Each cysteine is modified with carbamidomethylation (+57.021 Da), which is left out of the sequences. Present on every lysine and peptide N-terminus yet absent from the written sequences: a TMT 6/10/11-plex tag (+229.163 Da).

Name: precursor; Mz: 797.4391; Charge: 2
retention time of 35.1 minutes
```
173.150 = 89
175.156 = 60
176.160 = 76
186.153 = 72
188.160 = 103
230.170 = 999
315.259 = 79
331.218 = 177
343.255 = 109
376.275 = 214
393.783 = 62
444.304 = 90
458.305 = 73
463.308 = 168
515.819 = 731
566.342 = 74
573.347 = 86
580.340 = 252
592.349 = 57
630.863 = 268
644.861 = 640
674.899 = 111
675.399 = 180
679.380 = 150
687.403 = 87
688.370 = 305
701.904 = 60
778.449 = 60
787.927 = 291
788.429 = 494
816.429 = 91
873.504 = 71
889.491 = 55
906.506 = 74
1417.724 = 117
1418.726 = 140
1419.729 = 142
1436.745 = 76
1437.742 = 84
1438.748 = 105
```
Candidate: ELTQDVSESK (60%); ELTDQVSESK (40%)
The order of two neighbouring residues is in doubt.
Precursor neutral mass: 1592.864 Da
Peak identities under the best match:
376.28,y1
463.31,y2
592.35,y3
679.38,y4
778.45,y5
573.35,b3
816.43,b5
331.22,a1
444.30,a2
788.43,precursor-H2O++
230.17,intact tag

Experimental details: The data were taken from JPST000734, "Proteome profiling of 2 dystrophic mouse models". This one is from Mus musculus. The sample: strain: C57BL/6 background; material: tibialis anterior muscle; health: mixed: healthy and Duchenne muscular dystrophy models; time: 16 weeks of age; multiplexed genotypes: wild type, mdx, mdx52 (3 mice each); fraction: IEF fraction 25. Proteins were cut into peptides with trypsin. Tandem mass spectra were obtained on Q Exactive by means of HCD fragmentation.